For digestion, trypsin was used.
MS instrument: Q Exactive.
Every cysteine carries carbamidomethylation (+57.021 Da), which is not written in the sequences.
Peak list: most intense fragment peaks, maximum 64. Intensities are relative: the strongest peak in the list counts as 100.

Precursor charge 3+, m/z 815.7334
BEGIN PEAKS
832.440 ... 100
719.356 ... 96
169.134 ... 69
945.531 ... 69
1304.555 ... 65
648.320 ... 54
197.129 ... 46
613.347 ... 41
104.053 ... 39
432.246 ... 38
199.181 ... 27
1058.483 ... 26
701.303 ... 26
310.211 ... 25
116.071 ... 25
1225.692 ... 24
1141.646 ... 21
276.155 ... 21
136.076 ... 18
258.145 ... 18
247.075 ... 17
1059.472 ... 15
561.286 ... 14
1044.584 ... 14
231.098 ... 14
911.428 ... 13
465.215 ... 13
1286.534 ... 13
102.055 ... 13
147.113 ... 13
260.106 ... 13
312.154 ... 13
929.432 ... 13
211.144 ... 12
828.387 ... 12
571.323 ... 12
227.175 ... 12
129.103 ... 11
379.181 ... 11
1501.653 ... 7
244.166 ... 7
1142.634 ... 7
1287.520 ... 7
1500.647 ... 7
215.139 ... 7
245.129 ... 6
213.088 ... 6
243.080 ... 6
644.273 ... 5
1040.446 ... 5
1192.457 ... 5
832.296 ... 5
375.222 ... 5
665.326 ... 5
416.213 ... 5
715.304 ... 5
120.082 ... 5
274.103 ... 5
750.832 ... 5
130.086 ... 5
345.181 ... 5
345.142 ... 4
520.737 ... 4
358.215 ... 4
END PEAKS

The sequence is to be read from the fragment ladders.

The precursor sits at m/z 815.7334 with charge 3+, so the neutral mass is 2444.178 Da.

y fragments, read from the C-terminus, starting with one water and one proton (19.018):
y1 147.113: +128.095 = K
y2 276.155: +129.042 = E
y3 375.222: +99.067 = V
y4 432.246: +57.024 = G
y5 561.286: +129.040 = E
y6 648.320: +87.034 = S
y7 719.356: +71.036 = A
y8 832.440: +113.084 = L/I
y9 945.531: +113.091 = L/I
y10 1044.584: +99.053 = V
y11 1141.646: +97.062 = P
Gap between the last y ion and the whole peptide (MH+): 1303.54 = an unresolved gap

Take a proton (1.007) as the start and read the b series from the N-terminus:
b2 211.144: +210.137 = maybe L/I + P; order not shown
b3 358.215: +147.071 = F
b? 665.326: +307.111 = maybe C(+57.02) + F; order not shown
b? 828.387: +163.061 = Y
b? 929.432: +101.045 = T
b? 1058.483: +129.051 = E
b? 1304.555: +246.072 = maybe D + M; order not shown

Combined: [210.137]F[307.111]YTE[246.072]PVLLASEGVEK. These steps give only the mass of each gap. Each L may be isoleucine.

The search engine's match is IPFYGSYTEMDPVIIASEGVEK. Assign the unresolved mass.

The gap of 210.137 is IP, calculated 210.137.
The gap of 307.111 is YGS, calculated 307.117.
The gap of 246.072 is MD, calculated 246.067.
Total: 2444.182 Da calculated, 2444.178 Da from the precursor.

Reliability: confident, 98%
What each peak is: 147.113 y1, 276.155 y2, 375.222 y3, 432.246 y4, 561.286 y5, 648.320 y6, 719.356 y7, 832.440 y8, 945.531 y9, 1044.584 y10, 1141.646 y11, 571.323 y11++, 211.144 b2, 358.215 b3, 665.326 b6, 828.387 b7, 929.432 b8, 1058.483 b9, 1304.555 b11, 1500.647 b13, 129.103 y1-H2O, 130.086 y1-NH3, 258.145 y2-H2O, 911.428 b8-H2O, 1286.534 b11-H2O, 169.134 int PV-CO, 197.129 int PV, 199.181 int II-CO, 213.088 int DP, 227.175 int II, 231.098 int TE, 245.129 int PF, 247.075 int MD, 274.103 int SEG, 310.211 int PVI, 312.154 int DPV, 345.142 int ASEG, 465.215 int PFYG, 715.304 int PFYGSY, 102.055 imm(E), 104.053 imm(M), 120.082 imm(F), 136.076 imm(Y), 1501.653 b13 iso1